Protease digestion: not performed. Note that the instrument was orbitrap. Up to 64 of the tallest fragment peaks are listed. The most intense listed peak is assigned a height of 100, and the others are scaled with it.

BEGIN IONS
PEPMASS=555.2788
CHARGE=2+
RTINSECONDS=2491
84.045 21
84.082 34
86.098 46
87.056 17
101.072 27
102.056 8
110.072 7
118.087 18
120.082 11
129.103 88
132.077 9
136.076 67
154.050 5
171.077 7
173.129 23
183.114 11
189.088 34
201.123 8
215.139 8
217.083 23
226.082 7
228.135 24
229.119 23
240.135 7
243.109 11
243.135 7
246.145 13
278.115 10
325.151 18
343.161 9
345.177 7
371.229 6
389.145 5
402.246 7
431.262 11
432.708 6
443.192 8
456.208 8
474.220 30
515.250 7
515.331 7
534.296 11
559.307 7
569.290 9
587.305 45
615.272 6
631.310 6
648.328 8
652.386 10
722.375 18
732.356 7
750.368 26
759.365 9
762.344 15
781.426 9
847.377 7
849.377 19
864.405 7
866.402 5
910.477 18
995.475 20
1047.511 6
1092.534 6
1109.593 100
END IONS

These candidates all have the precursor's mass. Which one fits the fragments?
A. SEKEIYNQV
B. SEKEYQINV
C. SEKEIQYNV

A fits best.

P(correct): 99%
Peaks accounted for: [(84.045, "E-18 immonium"), (84.082, "K-17 immonium"), (86.098, "L/I immonium"), (87.056, "N immonium"), (101.072, "Q immonium"), (102.056, "E immonium"), (118.087, "y1"), (136.076, "Y immonium"), (189.088, "a2"), (217.083, "b2"), (228.135, "y2-18"), (229.119, "y2-17"), (246.145, "y2"), (343.161, "y3-17"), (345.177, "b3"), (371.229, "int. KEI"), (432.708, "b7^2"), (456.208, "b4-18"), (474.220, "b4"), (534.296, "int. KEIY"), (559.307, "a5"), (569.290, "b5-18"), (587.305, "b5"), (722.375, "a6"), (732.356, "b6-18"), (750.368, "b6"), (847.377, "b7-17"), (864.405, "b7")]